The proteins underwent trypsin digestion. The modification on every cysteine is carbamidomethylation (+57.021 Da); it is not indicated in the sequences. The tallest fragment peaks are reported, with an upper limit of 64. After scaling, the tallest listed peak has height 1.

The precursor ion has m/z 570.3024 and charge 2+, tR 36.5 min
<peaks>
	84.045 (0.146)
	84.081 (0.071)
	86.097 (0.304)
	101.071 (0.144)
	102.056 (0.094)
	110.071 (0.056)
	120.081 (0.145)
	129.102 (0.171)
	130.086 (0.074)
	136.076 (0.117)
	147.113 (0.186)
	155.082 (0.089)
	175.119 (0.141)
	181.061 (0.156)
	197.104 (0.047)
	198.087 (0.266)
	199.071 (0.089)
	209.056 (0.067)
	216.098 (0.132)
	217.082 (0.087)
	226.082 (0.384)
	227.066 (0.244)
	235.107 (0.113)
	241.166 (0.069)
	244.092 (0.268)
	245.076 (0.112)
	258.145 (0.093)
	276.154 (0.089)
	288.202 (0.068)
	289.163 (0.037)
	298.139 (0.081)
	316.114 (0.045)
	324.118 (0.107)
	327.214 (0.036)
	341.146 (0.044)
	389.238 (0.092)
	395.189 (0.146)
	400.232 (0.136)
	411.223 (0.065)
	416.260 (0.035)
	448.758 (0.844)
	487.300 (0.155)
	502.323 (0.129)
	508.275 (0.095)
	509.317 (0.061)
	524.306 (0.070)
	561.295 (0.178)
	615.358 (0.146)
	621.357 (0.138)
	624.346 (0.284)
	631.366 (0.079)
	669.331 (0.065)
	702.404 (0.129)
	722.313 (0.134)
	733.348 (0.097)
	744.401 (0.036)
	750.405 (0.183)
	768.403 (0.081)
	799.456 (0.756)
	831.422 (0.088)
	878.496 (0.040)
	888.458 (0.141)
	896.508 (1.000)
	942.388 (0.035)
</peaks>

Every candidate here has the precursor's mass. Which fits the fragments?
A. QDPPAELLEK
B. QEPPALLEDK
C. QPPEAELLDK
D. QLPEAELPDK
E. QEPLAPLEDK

QDPPAELLEK (A).

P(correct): 0.99
Assignments: y1+ = 147.11; y2+ = 276.15; y3+ = 389.24; y4+ = 502.32; y5+ = 631.37; y6+ = 702.40; y7+ = 799.46; y7++ = 400.23; y8+ = 896.51; y8++ = 448.76; b2+ = 244.09; b3+ = 341.15; y1-H2O+ = 129.10; y1-NH3+ = 130.09; y2-H2O+ = 258.15; y8-H2O+ = 878.50; b2-H2O+ = 226.08; b2-NH3+ = 227.07; b3-NH3+ = 324.12; b7-H2O+ = 733.35; a1+ = 101.07; a2+ = 216.10; p-H2O++ = 561.30; internal PAE = 298.14; internal PAEL = 411.22; internal PPAEL = 508.28; internal PAELL = 524.31; internal PPAELL = 621.36; imm E-H2O = 84.05; imm K-NH3 = 84.08; imm L/I = 86.10; imm E = 102.06